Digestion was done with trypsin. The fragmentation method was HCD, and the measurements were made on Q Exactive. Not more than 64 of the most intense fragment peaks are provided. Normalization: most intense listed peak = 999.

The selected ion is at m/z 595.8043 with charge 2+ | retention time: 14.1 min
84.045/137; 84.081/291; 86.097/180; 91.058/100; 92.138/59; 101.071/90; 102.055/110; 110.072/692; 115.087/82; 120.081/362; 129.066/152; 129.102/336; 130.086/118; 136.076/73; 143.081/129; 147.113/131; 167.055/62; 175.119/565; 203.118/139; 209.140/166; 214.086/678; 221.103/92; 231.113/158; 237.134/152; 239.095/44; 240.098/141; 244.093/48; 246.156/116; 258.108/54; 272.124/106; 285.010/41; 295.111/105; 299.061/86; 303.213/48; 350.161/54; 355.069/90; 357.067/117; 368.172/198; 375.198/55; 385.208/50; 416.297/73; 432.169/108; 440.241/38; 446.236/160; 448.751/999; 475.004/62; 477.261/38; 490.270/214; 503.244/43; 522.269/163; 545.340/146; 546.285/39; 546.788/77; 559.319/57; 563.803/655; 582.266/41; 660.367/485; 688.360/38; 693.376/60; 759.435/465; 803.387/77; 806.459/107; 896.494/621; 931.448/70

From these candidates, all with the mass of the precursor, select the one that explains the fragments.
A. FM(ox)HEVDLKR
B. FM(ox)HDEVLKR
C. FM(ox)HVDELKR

C fits best. How many b and y ions does each candidate match? 9 for A, 9 for B and 11 for C.

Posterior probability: 99%
Labelled peaks:
ion	m/z
y1 +R	175.119
y2 +K	303.213
y3 +L	416.297
y4 +E	545.340
y5 +D	660.367
y6 +V	759.435
y7 +H	896.494
y7++	448.751
y8++ +M(ox)	522.269
b2 +FM(ox)	295.111
b3 +H	432.169
y7-NH3++	440.241
y8-CH4SO++	490.270
b2-CH4SO	231.113
b3-CH4SO	368.172
b5-CH4SO	582.266
prec-CH4SO++	563.803
internal HV-CO	209.140
internal HV	237.134
Imm-E-H2O	84.045
Imm-K-NH3	84.081
Imm-L/I	86.097
Imm-E	102.055
Imm-H	110.072
Imm-F	120.081
Likely co-fragmented peptide: AAEIITSETKK, charge 2, m/z 595.84; its peaks: b2 143.081, y1 147.113, b3 272.124, b4 385.208, y6 693.376, y7 806.459